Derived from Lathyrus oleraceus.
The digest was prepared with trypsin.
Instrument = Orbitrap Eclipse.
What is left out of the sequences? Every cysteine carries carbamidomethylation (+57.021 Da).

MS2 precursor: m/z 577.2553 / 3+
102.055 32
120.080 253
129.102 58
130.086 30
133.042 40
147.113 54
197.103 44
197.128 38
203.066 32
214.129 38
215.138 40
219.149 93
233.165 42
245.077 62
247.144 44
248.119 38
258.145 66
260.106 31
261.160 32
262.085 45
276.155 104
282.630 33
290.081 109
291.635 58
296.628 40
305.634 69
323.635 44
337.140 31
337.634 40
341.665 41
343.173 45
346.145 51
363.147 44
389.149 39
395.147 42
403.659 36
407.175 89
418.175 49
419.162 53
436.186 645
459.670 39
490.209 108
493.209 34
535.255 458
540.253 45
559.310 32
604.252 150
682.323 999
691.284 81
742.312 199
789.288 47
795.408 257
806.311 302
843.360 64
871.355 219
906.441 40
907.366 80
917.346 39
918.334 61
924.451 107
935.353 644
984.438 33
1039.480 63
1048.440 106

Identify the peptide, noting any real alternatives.
GREM[Oxidation]NSDEIFVCEK
ID confidence: 99%

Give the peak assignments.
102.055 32 immonium E
120.080 253 immonium F
129.102 58 y1-H2O
130.086 30 y1-NH3
133.042 40 immonium C(cam)
147.113 54 y1
197.103 44 b2-NH3
197.128 38 unknown
203.066 32 internal SD
214.129 38 b2
215.138 40 unknown
219.149 93 internal FV-CO
233.165 42 internal IF-CO
245.077 62 internal DE
247.144 44 internal FV
248.119 38 unknown
258.145 66 y2-H2O
260.106 31 internal VC
261.160 32 internal IF
262.085 45 internal M[Oxidation]N
276.155 104 y2
282.630 33 unknown
290.081 109 internal CE
291.635 58 unknown
296.628 40 unknown
305.634 69 unknown
323.635 44 unknown
337.140 31 b6-H2O²⁺
337.634 40 b6-NH3²⁺
341.665 41 y5²⁺
343.173 45 b3
346.145 51 b6²⁺
363.147 44 unknown
389.149 39 internal VCE
395.147 42 b7-NH3²⁺
403.659 36 b7²⁺
407.175 89 internal FVC
418.175 49 y3-H2O
419.162 53 y3-NH3
436.186 645 y3
459.670 39 b8-NH3²⁺
490.209 108 b4
493.209 34 unknown
535.255 458 y4
540.253 45 b5-CH4SO
559.310 32 unknown
604.252 150 b5
682.323 999 y5
691.284 81 b6
742.312 199 b7-CH4SO
789.288 47 b7-NH3
795.408 257 y6
806.311 302 b7
843.360 64 unknown
871.355 219 b8-CH4SO
906.441 40 y7-H2O
907.366 80 unknown
917.346 39 b8-H2O
918.334 61 b8-NH3
924.451 107 y7
935.353 644 b8
984.438 33 b9-CH4SO
1039.480 63 y8
1048.440 106 b9

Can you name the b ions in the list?
b2, b3, b4, b5, b6, b7, b8 and b9.

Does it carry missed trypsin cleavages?
1, located after R2.